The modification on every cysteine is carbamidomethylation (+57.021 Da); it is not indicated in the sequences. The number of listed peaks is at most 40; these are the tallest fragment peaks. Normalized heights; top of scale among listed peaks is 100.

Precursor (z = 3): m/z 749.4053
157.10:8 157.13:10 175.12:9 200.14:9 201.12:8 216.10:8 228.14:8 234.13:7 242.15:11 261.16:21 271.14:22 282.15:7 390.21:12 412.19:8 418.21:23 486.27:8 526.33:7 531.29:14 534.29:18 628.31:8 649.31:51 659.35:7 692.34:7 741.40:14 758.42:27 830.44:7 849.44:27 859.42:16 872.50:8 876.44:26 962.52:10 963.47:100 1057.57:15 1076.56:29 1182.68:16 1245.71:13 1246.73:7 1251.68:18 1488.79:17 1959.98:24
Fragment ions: 157.10 -> b2; 200.14 -> internal QV-CO; 201.12 -> internal LS; 216.10 -> internal SQ; 228.14 -> internal QV; 242.15 -> internal IQ; 261.16 -> y3; 271.14 -> b3; 390.21 -> a4; 418.21 -> b4; 526.33 -> internal PTTLL; 531.29 -> b5; 534.29 -> y6; 649.31 -> y7; 659.35 -> b6; 741.40 -> b7-NH3; 758.42 -> b7; 859.42 -> y9-NH3; 876.44 -> y9; 963.47 -> y10; 1057.57 -> b10; 1076.56 -> y11; 1488.79 -> y15
Proposed peptide: GVNFIQVPTTLLSQVDSSVGGK
Probability: 99%
Modified residues: none
Formula: C99H164N26O33
Mass error: -0.6 ppm
Intensity explained: 71%
Bond coverage: 13 of 21
Order not fixed by the main ion series: G1-V2, P8-T10, Q14-V15, S17-V19, G20-K22

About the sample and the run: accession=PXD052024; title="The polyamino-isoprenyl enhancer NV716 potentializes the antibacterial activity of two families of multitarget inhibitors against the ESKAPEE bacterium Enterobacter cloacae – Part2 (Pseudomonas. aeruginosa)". Source species: Pseudomonas aeruginosa BWHPSA046. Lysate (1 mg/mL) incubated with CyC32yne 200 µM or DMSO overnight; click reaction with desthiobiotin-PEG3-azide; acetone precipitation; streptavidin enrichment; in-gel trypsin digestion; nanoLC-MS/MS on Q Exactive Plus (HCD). Sample details: strain: PAO1; material: total cell lysate; extract: streptavidin enrichment of desthiobiotin-clicked proteins. Protease used: trypsin. What were the spectra measured on? Q Exactive Plus. Processing: isotope clusters collapsed and converted to charge 1; other peaks left as measured.